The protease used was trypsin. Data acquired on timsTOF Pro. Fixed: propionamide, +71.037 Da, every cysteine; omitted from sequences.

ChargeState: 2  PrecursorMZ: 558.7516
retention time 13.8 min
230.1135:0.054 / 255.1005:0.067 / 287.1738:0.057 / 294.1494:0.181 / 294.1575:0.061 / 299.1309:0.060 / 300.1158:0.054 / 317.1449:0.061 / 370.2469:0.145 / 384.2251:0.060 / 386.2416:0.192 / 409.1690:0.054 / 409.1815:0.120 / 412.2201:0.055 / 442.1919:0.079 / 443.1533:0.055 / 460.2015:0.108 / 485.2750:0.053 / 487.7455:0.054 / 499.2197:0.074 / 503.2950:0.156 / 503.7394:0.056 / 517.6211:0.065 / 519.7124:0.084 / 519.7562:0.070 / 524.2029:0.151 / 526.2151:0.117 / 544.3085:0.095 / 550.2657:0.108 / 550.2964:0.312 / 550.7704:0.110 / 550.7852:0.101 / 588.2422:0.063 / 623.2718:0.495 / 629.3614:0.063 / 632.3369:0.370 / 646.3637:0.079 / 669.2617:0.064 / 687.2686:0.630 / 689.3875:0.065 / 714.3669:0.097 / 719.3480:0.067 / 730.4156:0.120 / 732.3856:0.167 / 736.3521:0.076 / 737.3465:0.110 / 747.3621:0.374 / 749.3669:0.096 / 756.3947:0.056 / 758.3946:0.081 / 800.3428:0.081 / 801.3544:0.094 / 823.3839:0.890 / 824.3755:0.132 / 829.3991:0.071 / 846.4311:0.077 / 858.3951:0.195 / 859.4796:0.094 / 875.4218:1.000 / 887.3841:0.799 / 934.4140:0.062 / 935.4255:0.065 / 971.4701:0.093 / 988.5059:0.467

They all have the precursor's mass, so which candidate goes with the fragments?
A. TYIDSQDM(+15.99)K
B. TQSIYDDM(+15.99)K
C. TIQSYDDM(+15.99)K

B

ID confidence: very strong
Assigned peaks: y2 294.1494, y3 409.1690, y4 524.2029, y5 687.2686, y6 800.3428, y7 887.3841, b2 230.1135, b3 317.1449, y4-CH4SO 460.2015, y5-CH4SO 623.2718, y5-H2O 669.2617, y6-CH4SO 736.3521, y7-CH4SO 823.3839, y8-H2O^2 499.2197, b3-H2O 299.1309, b3-NH3 300.1158, b4-H2O 412.2201